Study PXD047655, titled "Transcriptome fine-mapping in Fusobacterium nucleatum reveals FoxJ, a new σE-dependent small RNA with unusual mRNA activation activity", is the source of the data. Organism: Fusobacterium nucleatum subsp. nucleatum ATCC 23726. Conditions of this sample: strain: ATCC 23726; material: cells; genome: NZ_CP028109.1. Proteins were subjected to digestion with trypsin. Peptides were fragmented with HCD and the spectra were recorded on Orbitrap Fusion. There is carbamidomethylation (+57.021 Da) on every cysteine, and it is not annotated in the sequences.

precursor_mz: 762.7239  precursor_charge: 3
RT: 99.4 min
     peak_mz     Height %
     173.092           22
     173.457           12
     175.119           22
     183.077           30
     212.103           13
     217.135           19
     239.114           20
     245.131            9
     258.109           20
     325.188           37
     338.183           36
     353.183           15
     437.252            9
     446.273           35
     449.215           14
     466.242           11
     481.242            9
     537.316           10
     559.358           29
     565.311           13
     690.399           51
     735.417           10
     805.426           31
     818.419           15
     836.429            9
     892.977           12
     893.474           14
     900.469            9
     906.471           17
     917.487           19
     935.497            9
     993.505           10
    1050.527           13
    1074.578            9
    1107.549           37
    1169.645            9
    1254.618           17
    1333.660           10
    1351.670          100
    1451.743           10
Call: EAGIQVTHVPFGGSTDMISALR
Match confidence: high
Also possible: none close
Mods: none | Elemental formula: C99H160N28O32S | Backbone bonds with an ion: 13 of 21 | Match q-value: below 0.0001 | Order taken from the database: E1-G3, I4-H8, S19-L21
Fragment annotation: 173.092: a2; 175.119: y1; 183.077: b2-H2O; 217.135: PF-CO internal; 239.114: TH internal; 245.131: PF internal; 258.109: b3; 338.183: VTH internal; 353.183: b4-H2O; 437.252: VTHV internal; 446.273: y4; 466.242: QVTH internal; 481.242: b5-H2O; 559.358: y5; 690.399: y6; 805.426: y7; 818.419: b8-H2O; 836.429: b8; 906.471: y8; 917.487: b9-H2O; 935.497: b9; 993.505: y9; 1050.527: y10; 1107.549: y11; 1254.618: y12; 1333.660: y13-H2O; 1351.670: y13